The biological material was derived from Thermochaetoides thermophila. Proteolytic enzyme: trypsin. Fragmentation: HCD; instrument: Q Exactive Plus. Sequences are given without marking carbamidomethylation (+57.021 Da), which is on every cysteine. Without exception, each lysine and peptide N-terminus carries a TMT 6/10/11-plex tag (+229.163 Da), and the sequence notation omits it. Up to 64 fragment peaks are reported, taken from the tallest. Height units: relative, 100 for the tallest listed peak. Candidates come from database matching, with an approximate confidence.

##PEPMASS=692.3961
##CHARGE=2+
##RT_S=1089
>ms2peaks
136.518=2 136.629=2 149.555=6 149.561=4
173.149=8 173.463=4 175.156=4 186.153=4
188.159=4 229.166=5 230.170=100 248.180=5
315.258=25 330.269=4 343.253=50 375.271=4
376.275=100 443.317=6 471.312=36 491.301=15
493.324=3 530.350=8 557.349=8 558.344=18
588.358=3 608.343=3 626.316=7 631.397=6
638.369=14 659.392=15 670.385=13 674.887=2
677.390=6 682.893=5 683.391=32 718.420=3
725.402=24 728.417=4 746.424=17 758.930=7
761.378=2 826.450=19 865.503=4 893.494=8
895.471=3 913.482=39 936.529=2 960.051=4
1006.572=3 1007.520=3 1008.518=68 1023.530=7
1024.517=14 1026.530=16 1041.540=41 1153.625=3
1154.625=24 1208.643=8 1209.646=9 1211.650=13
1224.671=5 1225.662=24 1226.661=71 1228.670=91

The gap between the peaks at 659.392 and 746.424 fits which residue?
They sit 87.032 apart, and that matches serine (S) (residue mass 87.032).

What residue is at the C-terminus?
Lysine (K).

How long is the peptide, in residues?
8 residues in total.

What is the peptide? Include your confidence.
LQSTSFDK
Match probability: 99%
Close rivals: -

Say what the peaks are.
whole tag = 230.17 | a1 = 315.26 | b1 = 343.25 | y1 = 376.28 | a2 = 443.32 | b2 = 471.31 | y2 = 491.30 | a3 = 530.35 | b3 = 558.34 | a4 = 631.40 | y3 = 638.37 | b4 = 659.39 | precursor-H2O 2+ = 683.39 | y4 = 725.40 | b5-H2O = 728.42 | b5 = 746.42 | y5 = 826.45 | a6 = 865.50 | b6 = 893.49 | y6-H2O = 895.47 | y6 = 913.48 | b7 = 1008.52 | y7-H2O = 1023.53 | y7-NH3 = 1024.52 | y7 = 1041.54

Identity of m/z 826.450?
Ion: y5. m/z: 826.450. Corresponds to the last 5 residues (TSFDK), charge 1+.

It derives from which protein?
Translationally-controlled tumor protein homolog (CTHT_0070020, G0SHH3, Chaetomium thermophilum), residues 74 to 81.

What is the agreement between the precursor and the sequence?
theoretical_mz=692.3978; error=-2.5 ppm.

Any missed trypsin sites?
No missed sites.